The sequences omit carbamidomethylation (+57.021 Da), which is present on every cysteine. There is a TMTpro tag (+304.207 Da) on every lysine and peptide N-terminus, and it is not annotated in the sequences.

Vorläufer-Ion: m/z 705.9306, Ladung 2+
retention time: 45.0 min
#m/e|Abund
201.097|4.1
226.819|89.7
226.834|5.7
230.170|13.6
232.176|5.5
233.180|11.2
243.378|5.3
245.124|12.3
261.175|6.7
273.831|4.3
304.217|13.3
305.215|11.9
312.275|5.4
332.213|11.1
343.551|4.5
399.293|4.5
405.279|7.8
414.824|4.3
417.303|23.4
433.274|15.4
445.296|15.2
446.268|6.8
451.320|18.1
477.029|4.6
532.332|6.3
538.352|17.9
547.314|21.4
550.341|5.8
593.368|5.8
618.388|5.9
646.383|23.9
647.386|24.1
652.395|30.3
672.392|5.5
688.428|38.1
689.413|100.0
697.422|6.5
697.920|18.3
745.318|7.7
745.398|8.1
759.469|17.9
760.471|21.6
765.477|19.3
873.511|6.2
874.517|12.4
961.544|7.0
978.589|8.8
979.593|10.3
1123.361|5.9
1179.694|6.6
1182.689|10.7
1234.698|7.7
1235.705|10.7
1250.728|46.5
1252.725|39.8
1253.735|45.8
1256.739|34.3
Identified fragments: 451.320 -> y1 +K, 538.352 -> y2 +S, 652.395 -> y3 +N, 765.477 -> y4 +I, 978.589 -> y6 +NV, 433.274 -> b1 +Q, 547.314 -> b2 +N, 646.383 -> b3 +V, 759.469 -> b4 +I, 873.511 -> b5 +N, 405.279 -> a1, 618.388 -> a3, 697.422 -> parent-NH3++, 305.215 -> tag ion, 979.593 -> y6 M+1
Call: QNVINSK - 0.65 or QNVLNSK - 0.35

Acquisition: Sample organism: Bdellovibrio bacteriovorus HD100. Protease: trypsin. The experiment used Orbitrap Fusion Lumos as its mass spectrometer.